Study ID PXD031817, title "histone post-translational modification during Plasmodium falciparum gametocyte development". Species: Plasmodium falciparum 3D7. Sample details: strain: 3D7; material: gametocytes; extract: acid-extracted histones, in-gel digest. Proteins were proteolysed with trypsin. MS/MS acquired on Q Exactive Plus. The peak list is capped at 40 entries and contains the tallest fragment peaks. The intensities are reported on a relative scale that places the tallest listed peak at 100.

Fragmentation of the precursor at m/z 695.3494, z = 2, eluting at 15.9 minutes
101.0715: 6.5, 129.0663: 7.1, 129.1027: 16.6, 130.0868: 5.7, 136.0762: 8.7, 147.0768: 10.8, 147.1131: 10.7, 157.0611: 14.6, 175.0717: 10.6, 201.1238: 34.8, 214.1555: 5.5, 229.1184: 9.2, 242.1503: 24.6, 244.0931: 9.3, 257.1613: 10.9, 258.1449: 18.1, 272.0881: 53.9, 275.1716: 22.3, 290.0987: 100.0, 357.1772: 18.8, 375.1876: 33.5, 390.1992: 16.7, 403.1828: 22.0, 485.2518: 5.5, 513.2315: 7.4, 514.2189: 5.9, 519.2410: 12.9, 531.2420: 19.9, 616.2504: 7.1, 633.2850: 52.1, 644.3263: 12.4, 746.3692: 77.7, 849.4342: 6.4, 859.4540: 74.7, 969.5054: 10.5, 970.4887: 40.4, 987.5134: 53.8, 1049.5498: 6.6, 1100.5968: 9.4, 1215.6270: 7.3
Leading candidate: SSDIQIINEDQK
Assignment confidence: 0.99
PTMs: none; Elemental formula: C57H96N16O24; Theoretical neutral mass: 1388.6783 Da; Cleavages seen: 10 of 11; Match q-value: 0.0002; From protein: ATP-dependent 6-phosphofructokinase (PF3D7_1128300, Q8II80); Location: 203-214; Precursor neutral mass: 1388.684 Da; Order not shown by the fragments: none
Peak labels: imm Q at 101.0715; y1-H2O at 129.1027; y1-NH3 at 130.0868; a2 at 147.0768; y1 at 147.1131; b2-H2O at 157.0611; b2 at 175.0717; int DI-CO at 201.1238; int IQ-CO at 214.1555; int DI at 229.1184; int IQ at 242.1503; int NE at 244.0931; y2-H2O at 257.1613; y2-NH3 at 258.1449; b3-H2O at 272.0881; y2 at 275.1716; b3 at 290.0987; int DIQ at 357.1772; a4 at 375.1876; y3 at 390.1992; b4 at 403.1828; y8-H2O++ at 485.2518; b5-H2O at 513.2315; b5-NH3 at 514.2189; y4 at 519.2410; b5 at 531.2420; y5 at 633.2850; b6 at 644.3263; y6 at 746.3692; y7 at 859.4540; y8-H2O at 969.5054; y8-NH3 at 970.4887; y8 at 987.5134; y9 at 1100.5968; y10 at 1215.6270